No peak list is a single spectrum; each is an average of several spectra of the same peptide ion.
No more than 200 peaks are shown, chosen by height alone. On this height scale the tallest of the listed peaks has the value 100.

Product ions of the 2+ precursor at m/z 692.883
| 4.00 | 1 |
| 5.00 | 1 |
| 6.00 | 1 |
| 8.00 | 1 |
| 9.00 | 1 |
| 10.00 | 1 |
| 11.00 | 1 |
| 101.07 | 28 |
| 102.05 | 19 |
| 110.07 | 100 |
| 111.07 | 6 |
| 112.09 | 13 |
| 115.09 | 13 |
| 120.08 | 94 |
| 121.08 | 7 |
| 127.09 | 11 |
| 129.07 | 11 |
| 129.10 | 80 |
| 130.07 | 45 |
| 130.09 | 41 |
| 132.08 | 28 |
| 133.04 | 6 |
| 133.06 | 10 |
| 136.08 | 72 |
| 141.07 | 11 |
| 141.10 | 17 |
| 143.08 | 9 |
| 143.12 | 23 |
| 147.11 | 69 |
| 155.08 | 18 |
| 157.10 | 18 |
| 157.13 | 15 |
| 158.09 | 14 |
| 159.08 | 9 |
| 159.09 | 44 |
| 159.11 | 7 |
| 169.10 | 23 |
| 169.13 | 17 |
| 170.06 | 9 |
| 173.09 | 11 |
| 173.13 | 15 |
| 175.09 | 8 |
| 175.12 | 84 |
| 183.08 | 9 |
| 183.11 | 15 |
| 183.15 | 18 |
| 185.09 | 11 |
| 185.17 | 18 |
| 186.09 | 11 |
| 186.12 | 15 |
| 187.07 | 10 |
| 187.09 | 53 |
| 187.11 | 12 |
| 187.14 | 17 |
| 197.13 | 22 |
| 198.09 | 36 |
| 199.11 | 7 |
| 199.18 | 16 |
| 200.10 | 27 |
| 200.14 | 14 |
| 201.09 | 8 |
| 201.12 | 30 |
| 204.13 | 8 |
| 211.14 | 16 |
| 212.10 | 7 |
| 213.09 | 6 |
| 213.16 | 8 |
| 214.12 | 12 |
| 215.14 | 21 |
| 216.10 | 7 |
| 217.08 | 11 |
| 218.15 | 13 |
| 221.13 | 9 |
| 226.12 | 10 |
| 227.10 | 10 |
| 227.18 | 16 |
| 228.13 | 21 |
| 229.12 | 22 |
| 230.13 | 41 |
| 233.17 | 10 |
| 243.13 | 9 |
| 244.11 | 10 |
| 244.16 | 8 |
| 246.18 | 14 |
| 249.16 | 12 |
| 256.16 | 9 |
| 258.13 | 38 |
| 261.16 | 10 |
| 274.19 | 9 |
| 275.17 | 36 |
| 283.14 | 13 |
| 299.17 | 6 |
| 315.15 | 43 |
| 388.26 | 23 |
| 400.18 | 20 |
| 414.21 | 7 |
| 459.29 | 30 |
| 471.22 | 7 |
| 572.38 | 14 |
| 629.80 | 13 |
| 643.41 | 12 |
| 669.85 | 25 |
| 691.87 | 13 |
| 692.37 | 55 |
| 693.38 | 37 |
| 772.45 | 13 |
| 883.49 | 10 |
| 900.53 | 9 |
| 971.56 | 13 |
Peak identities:
mz,ion
147.11,y1 +K
218.15,y2 +A
275.17,y3 +G
388.26,y4 +I
459.29,y5 +A
572.38,y6 +I
643.41,y7 +A
772.45,y8 +E
900.53,y9 +Q
971.56,y10 +A
258.13,b2 +AW
315.15,b3 +G
414.21,b4 +V
129.10,y1-H2O
130.09,y1-NH3
200.14,y2-H2O
201.12,y2-NH3
883.49,y9-NH3
230.13,a2
228.13,int. GVA
256.16,int. AIA
299.17,int. VAQ
400.18,int. AQEA
101.07,imm Q
102.05,imm E
159.09,imm W
Peptide: AWGVAQEAIAIGAK
Probability: 99%
Next best: none
Elemental formula: C63H101N17O18
Monoisotopic mass: 1383.7510 Da
From protein: Uncharacterized protein YccU (yccU, P75874)
Location: 83-96
Stretches of unproven order: A1-W2

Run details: Sample: Escherichia coli. Fragmentation was done with HCD.